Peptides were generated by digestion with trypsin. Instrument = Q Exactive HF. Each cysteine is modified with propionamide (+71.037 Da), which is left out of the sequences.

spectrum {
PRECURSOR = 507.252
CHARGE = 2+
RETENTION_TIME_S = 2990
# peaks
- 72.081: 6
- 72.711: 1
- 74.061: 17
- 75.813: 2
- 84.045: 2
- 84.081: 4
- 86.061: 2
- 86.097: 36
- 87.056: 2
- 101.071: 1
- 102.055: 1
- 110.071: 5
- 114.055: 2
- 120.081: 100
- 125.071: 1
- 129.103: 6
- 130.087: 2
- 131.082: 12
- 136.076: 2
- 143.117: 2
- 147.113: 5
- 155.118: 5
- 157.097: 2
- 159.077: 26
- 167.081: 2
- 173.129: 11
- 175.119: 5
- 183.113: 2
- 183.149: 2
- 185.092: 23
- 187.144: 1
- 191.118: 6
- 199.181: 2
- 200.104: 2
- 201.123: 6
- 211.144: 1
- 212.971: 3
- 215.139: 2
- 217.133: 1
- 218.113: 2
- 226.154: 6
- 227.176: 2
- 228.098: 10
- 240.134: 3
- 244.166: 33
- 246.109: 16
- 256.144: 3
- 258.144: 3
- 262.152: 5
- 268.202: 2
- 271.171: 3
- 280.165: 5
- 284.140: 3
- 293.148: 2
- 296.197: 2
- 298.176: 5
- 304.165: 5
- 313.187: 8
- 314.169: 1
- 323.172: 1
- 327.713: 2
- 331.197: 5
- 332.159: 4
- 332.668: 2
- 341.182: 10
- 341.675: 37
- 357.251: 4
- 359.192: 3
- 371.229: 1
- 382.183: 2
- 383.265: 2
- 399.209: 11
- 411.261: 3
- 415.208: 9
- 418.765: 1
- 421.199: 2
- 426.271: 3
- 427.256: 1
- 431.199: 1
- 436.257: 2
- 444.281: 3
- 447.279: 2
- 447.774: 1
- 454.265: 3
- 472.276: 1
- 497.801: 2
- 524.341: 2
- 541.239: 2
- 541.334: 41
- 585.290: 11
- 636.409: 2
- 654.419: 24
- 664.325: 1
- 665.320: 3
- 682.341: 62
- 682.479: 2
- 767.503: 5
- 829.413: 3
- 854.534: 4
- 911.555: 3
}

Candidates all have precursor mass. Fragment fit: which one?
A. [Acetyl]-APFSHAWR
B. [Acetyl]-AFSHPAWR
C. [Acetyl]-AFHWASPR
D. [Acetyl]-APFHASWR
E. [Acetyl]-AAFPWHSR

Option: E; peptide: [Acetyl]-AAFPWHSR. The number of matched b and y ions is 2 for A, 2 for B, 2 for C, 2 for D and 12 for E.

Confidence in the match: secure, 99%
Peak annotations:
  86.061 a1+
  110.071 imm(H)
  114.055 b1+
  120.081 imm(F)
  157.097 a2+
  167.081 b2-H2O+
  175.119 y1+
  185.092 b2+
  262.152 y2+
  284.140 y4-H2O++
  293.148 y4++
  304.165 a3+
  332.159 b3+
  332.668 y5-H2O++
  341.675 y5++
  382.183 y3-NH3+
  399.209 y3+
  415.208 y6++
  421.199 int PWH
  585.290 y4+
  664.325 y5-H2O+
  665.320 y5-NH3+
  682.341 y5+
  829.413 y6+
Looks chimeric with: TGSILPSLPK [z=2] - y1+ 147.113, b2+ 159.077, y2+ 244.166, b3+ 246.109, y3+ 357.251, b4+ 359.192, y4+ 444.281, b5+ 472.276, y5+ 541.334, y6+ 654.419, y7+ 767.503, y8+ 854.534, y9+ 911.555